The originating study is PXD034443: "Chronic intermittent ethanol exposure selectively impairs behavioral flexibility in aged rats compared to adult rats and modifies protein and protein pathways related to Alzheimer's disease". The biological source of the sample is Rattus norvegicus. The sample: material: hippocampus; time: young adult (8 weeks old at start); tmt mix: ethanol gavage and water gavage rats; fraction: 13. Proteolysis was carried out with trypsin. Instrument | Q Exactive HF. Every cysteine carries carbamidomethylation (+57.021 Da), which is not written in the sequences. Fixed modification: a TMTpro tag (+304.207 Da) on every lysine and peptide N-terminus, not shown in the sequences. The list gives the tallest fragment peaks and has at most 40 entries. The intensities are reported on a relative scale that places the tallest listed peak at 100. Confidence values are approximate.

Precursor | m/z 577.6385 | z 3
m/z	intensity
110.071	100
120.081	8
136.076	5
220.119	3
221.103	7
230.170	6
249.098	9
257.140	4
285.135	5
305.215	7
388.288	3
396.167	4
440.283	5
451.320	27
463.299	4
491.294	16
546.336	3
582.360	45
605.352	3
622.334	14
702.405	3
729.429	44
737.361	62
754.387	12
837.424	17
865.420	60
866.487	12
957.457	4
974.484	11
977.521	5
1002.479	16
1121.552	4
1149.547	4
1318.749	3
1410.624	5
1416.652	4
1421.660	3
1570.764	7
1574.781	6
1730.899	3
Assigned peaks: 110.071 is immonium H, 120.081 is immonium F, 257.140 is internal-HF-CO, 285.135 is internal-HF, 305.215 is cleaved tag, 451.320 is y1, 463.299 is a1, 491.294 is b1, 582.360 is y2, 622.334 is b2, 729.429 is y3, 737.361 is b3, 837.424 is a4, 865.420 is b4, 866.487 is y4, 974.484 is a5, 977.521 is y5-NH3, 1002.479 is b5, 1121.552 is a6, 1149.547 is b6, 1730.899 is precursor
ID: WMDQHFMK (confidence 99%)
Calculated mass: 1729.8929 Da; Mass error: +0.4 ppm; Intensity explained: 83%; Cleavage: one end was not made by the enzyme; Stretches of unproven order: none